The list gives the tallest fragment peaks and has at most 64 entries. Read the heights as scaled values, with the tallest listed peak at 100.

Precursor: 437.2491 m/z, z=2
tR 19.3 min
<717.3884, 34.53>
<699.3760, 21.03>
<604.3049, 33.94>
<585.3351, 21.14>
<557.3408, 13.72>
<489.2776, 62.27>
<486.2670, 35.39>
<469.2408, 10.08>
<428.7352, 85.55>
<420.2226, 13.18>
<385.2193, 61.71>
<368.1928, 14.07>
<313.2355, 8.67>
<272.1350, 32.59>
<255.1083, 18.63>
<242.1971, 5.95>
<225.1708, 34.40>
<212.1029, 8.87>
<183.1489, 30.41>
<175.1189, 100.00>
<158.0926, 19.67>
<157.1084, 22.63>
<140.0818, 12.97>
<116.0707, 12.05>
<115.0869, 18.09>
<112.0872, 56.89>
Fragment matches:
  175.12 y1
  428.74 parent-17^2+
  489.28 y4
  385.22 b3
  112.09 R-17 immonium
  486.27 b4
  717.39 y6
  604.30 y5
  272.14 y2-17
  157.11 y1-18
  585.34 b5
  699.38 b6
  158.09 y1-17
  368.19 b3-17
  557.34 a5
  469.24 b4-17
  242.20 a2
Peptide matches:
1. RIDTVNR (confident, 99%)
Modifications: none | Molecular formula: C35H64N14O12 | Theoretical neutral mass: 872.4828 Da | Cleavages seen: 6 of 6 | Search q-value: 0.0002 | Stretches of unproven order: none

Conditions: The sample under study is from Synechococcus elongatus PCC 7942 = FACHB-805. Isolated thylakoid membranes digested in-solution with trypsin (Rapigest, ammonium bicarbonate), C18 StageTip desalting; nanoLC-MS/MS on a Q Exactive in data-dependent top-10 mode; label-free quantification in Progenesis QI. The sample: strain: PCC 7942; material: isolated thylakoid membranes; genotype: wild type; medium: BG11; treatment: growth light (40 µmol photons m-2 s-1); time: 14 days. The digesting enzyme was trypsin. Instrument of acquisition: Q Exactive.